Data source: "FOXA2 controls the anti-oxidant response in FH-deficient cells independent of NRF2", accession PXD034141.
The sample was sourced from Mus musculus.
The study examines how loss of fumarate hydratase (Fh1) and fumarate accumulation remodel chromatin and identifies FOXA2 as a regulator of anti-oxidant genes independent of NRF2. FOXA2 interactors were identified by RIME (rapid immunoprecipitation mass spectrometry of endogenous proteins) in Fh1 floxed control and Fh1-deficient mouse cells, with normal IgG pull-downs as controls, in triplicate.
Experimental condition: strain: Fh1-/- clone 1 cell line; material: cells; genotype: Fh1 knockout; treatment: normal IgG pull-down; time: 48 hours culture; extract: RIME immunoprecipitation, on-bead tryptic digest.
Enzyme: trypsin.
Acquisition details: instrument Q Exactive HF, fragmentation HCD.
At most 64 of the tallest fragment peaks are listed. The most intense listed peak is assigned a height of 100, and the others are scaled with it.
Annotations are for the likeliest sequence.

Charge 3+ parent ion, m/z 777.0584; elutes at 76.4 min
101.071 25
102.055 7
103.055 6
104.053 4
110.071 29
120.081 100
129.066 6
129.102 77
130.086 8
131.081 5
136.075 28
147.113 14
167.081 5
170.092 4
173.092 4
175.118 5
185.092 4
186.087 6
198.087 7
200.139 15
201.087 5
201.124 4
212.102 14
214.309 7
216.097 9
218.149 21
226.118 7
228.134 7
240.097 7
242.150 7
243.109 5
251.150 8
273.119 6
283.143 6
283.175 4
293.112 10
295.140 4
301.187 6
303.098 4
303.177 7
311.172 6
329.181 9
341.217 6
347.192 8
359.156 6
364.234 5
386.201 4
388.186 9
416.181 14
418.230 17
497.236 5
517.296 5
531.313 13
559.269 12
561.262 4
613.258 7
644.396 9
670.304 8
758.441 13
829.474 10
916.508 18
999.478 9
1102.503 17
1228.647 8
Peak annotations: 147.113 = y1; 218.149 = y2; 347.192 = y3; 418.230 = y4; 531.313 = y5; 644.396 = y6; 758.441 = y7; 829.474 = y8; 916.508 = y9; 1228.647 = y12; 129.102 = y1-18; 130.086 = y1-17; 200.139 = y2-18; 201.124 = y2-17; 329.181 = y3-18; 613.258 = b6-17; 273.119 = SAN internal; 341.217 = NLL internal; 359.156 = KDD internal; 386.201 = SANL internal; 101.071 = immonium Q; 102.055 = immonium E; 120.081 = immonium F
Best match: N(-nh3)GFIQSLKDDPSQSANLLAEAK
Confidence: 20%
Alternatives: NGFIQ(-nh3)SLKDDPSQSANLLAEAK [15%]
Same sequence; the site is what is uncertain.